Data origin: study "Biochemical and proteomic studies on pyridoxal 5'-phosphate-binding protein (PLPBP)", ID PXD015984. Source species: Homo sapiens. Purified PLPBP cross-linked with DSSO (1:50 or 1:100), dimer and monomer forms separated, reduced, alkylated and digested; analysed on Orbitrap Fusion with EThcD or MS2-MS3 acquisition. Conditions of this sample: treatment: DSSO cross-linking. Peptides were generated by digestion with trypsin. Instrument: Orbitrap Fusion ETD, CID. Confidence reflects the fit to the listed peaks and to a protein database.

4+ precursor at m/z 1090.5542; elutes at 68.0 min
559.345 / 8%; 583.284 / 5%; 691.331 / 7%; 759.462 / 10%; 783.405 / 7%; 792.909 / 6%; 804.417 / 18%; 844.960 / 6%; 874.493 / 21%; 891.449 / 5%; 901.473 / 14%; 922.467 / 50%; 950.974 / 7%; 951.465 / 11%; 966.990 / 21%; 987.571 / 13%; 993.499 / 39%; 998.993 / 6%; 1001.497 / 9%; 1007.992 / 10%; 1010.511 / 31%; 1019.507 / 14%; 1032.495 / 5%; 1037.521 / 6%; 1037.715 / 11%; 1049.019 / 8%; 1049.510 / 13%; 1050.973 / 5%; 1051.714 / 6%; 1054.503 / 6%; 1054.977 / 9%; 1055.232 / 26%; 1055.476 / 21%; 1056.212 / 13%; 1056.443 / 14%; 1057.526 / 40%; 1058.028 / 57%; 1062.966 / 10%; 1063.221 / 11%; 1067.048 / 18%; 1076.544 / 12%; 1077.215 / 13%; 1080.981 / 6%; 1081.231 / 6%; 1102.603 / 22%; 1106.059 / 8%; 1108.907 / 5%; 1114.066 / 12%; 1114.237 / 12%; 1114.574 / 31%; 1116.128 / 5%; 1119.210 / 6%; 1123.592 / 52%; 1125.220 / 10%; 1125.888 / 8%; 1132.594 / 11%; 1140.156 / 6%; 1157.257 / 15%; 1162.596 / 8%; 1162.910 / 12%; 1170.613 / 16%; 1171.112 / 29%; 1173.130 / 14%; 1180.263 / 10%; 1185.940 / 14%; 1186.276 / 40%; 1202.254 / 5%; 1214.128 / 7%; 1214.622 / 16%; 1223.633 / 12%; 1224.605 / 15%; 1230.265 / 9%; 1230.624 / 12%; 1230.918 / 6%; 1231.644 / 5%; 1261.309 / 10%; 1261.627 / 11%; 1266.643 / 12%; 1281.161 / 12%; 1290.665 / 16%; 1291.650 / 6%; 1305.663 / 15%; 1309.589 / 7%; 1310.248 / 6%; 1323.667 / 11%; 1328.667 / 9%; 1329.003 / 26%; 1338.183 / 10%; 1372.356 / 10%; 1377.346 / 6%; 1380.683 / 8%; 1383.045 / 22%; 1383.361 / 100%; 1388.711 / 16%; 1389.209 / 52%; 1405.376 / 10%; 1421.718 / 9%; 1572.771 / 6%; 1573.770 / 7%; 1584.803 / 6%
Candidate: VLYDAEISQIHQSVTDTNVILSMDNSRNLDLDSIIAEVK
Chance of being right: 0.99
Modified residues: none | Molecular formula: C187H308N50O67S | Monoisotopic mass: 4358.1952 Da | Precursor error: -1.7 ppm | Share of listed intensity explained: 49% | Backbone bonds with an ion: 24 of 38 | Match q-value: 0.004 | Neutral mass: 4358.188 Da | Stretches of unproven order: V1-L2, D4-A5, H11-V14, D16-T17, D24-N28, S33-I34, I35-A36, E37-K39
Fragment annotation: [(559.345, "y5"), (759.462, "y7"), (874.493, "y8"), (987.571, "y9"), (1102.603, "y10"), (901.473, "y16²⁺"), (966.990, "y17²⁺"), (1010.511, "y18²⁺"), (1067.048, "y19²⁺"), (1123.592, "y20²⁺"), (1173.130, "y21²⁺"), (1338.183, "y24²⁺"), (1388.711, "y25²⁺"), (1076.544, "y29³⁺"), (1114.237, "y30³⁺"), (1185.940, "y32³⁺"), (1223.633, "y33³⁺"), (1266.643, "y34³⁺"), (1328.667, "y36³⁺"), (1037.521, "y37⁴⁺"), (691.331, "b6"), (804.417, "b7"), (891.449, "b8"), (1019.507, "b9"), (1132.594, "b10"), (950.974, "b17²⁺"), (1007.992, "b18²⁺"), (1057.526, "b19²⁺"), (1114.066, "b20²⁺"), (1170.613, "b21²⁺"), (1214.128, "b22²⁺"), (1572.771, "b28²⁺"), (1329.003, "b36³⁺"), (1001.497, "b9-H2O"), (1114.574, "b10-H2O"), (1380.683, "b12-NH3"), (783.405, "b14-H2O²⁺"), (998.993, "b18-H2O²⁺"), (1049.019, "b19-NH3²⁺"), (1058.028, "b19²⁺ M+1"), (1171.112, "b21²⁺ M+1"), (1186.276, "y32³⁺ M+1"), (1214.622, "b22²⁺ M+1")]